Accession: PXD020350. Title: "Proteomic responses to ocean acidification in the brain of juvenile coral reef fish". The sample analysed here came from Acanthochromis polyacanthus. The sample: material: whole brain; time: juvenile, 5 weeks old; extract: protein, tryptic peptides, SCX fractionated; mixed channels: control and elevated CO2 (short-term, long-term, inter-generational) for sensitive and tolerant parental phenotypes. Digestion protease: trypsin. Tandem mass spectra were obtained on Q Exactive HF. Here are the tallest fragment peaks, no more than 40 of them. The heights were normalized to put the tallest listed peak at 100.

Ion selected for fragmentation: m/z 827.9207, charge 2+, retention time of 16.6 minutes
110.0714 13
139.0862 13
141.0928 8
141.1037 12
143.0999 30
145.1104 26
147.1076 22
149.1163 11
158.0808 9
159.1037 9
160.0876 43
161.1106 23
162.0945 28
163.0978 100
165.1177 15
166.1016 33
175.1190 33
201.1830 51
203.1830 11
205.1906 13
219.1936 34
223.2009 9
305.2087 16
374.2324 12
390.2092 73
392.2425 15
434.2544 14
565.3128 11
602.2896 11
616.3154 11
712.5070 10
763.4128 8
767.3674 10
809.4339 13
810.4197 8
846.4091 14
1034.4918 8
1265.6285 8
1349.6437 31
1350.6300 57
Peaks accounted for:
m/z 175.1190: y1+ +R
m/z 390.2092: y4+ +AGS
m/z 602.2896: y6+ +PD
m/z 846.4091: y8+ +PF
m/z 1034.4918: y10+ +TS
m/z 392.2425: b1+ +(itraq8)-S
m/z 809.4339: b5+
m/z 1265.6285: b9+
Best hit: (itraq8)-STQTSPFPDAGSR
Match confidence: near certain, 99%
Competing matches: none found
Calculated monoisotopic mass: 1653.8265 Da
Intensity explained: 20%
Cleavages seen: 6 of 12
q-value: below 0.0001
Measured neutral mass: 1653.827 Da
Stretches of unproven order: T2-Q3, T4-S5, P6-F7, P8-D9, A10-S12